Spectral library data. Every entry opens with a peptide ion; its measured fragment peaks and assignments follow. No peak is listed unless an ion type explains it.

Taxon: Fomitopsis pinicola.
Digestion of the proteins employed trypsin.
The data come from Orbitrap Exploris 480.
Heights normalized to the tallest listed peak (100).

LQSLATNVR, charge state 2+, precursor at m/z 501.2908
175.119 33 y1+
225.124 12 b2-NH3+
242.151 27 b2+
311.172 6 b3-H2O+
329.179 7 b3+
435.746 8 y8-H2O++
489.278 19 y4+
560.314 19 y5+
673.402 17 y6+
760.430 100 y7+
871.459 11 y8-NH3+
888.490 9 y8+
ID confidence: 99%

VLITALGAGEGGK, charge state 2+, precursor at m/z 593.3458
129.102 18 y1-H2O+
185.165 76 a2+
213.160 100 b2+
261.156 12 y3+
286.179 13 int ITA
447.216 21 y5+
575.280 71 y7+
688.366 49 y8+
759.398 41 y9+
860.442 86 y10+
973.535 34 y11+
ID confidence: 99%